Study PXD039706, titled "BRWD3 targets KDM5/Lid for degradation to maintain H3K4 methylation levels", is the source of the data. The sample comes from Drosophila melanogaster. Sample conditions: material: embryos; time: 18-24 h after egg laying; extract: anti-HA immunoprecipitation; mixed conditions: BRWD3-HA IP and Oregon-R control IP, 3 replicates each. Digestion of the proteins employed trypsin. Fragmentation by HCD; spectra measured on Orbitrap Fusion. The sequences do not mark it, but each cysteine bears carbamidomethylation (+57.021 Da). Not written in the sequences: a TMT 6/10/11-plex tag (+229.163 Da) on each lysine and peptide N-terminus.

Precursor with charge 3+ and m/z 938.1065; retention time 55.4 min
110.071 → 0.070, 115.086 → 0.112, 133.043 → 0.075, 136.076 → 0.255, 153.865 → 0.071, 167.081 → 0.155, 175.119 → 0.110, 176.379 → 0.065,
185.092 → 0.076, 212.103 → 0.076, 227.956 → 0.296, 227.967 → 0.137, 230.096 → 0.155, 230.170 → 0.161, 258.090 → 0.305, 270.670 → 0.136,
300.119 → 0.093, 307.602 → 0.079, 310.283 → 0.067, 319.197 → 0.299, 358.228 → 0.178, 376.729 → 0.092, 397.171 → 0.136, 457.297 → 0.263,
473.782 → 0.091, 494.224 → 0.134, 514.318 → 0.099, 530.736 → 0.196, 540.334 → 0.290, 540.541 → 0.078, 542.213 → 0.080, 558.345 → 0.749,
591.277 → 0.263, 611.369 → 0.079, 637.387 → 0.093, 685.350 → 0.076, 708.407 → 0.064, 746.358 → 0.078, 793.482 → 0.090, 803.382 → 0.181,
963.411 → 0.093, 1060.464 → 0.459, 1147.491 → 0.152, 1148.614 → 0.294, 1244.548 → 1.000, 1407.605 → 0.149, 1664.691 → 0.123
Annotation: 1244.548 y11+, 558.345 b3+, 1060.464 y9+, 258.090 int. PC, 1148.614 b9+, 540.334 b3-H2O+, 591.277 int. PPPPSD, 457.297 b2+, 136.076 immonium Y, 530.736 y9++, 803.382 y7+, 358.228 b1+, 230.170 tag ion, 167.081 int. PS-H2O, 230.096 int. PC-CO, 1147.491 y10+, 1407.605 y12+, 397.171 int. PPSD, 494.224 int. PPPSD, 1664.691 y14+, 175.119 y1+, 963.411 y8+, 300.119 int. PSD, 637.387 b4-H2O+, 746.358 y6+, 212.103 int. PN, 185.092 int. PS, 133.043 immonium C(cam)
ID: QVTPPPPSDPCYPSPCGPNSICR
ID confidence: near certain
Modifications: only the fixed ones | Calculated mass: 2811.2981 Da | Precursor mass error: -0.2 ppm | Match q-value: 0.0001 | From protein: Dumpy, isoform Q (dpy, M9PB30) | Location: 20734-20756 | Taxon: Drosophila melanogaster | Observed mass: 2811.298 Da